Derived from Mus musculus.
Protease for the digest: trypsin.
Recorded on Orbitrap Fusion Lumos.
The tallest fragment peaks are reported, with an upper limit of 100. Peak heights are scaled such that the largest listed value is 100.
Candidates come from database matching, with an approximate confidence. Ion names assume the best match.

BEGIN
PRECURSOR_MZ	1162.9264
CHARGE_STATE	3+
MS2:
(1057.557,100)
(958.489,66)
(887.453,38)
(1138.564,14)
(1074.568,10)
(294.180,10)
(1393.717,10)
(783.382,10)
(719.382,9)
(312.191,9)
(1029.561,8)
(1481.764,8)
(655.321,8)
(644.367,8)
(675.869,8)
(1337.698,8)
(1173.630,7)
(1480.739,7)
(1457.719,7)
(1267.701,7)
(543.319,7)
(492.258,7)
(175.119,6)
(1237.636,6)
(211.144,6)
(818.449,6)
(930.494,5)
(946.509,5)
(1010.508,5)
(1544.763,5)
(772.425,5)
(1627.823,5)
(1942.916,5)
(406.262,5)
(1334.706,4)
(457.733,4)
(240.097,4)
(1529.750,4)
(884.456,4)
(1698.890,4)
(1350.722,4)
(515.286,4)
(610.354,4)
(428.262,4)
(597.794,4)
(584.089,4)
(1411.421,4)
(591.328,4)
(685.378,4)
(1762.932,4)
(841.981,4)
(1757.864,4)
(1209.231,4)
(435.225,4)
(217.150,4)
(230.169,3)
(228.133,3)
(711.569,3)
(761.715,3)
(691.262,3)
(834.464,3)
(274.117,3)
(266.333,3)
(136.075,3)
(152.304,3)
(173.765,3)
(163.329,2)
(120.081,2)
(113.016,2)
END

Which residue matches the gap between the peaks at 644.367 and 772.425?
Gap: 128.058 | Match: glutamine (Q) | Residue mass: 128.059

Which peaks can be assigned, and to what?
immonium F = 120.081, immonium Y = 136.075, y1 = 175.119, internal PL = 211.144, internal VQ = 228.133, internal PLT-H2O = 294.180, internal PLT = 312.191, b1 = 406.262, y4-CH4SO = 428.262, b5-H2O++ = 435.225, y4 = 492.258, b2 = 543.319, y5-CH4SO = 591.328, internal PLTLGQ = 610.354, b3 = 644.367, y5 = 655.321, b10-H2O++ = 675.869, y6-CH4SO = 719.382, b4 = 772.425, y6 = 783.382, y7-CH4SO = 818.449, b5 = 887.453, a6 = 930.494, y8-CH4SO = 946.509, b6 = 958.489, y8 = 1010.508, a7 = 1029.561, b7 = 1057.557, y9-CH4SO = 1074.568, y9 = 1138.564, y10-CH4SO = 1173.630, y10 = 1237.636, b9 = 1267.701, b10-H2O = 1350.722, y12-CH4SO = 1393.717, y12 = 1457.719, y13 = 1544.763, y14-CH4SO = 1627.823

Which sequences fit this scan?
(tmtpro)-THTQDAVPLTLGQEFSGYVQQVQYAM(ox)VR
ID confidence: confident, 99%

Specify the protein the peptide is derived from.
Fumarate hydratase, mitochondrial (Fh, P97807), residues 231 to 258.

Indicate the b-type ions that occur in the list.
b1, b2, b3, b4, b5, b6, b7 and b9.

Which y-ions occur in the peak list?
y1, y4, y5, y6, y8, y9, y10, y12 and y13.

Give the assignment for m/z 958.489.
m/z 958.489 is assigned as b6, that is, the first 6 residues (THTQDA), charge 1+.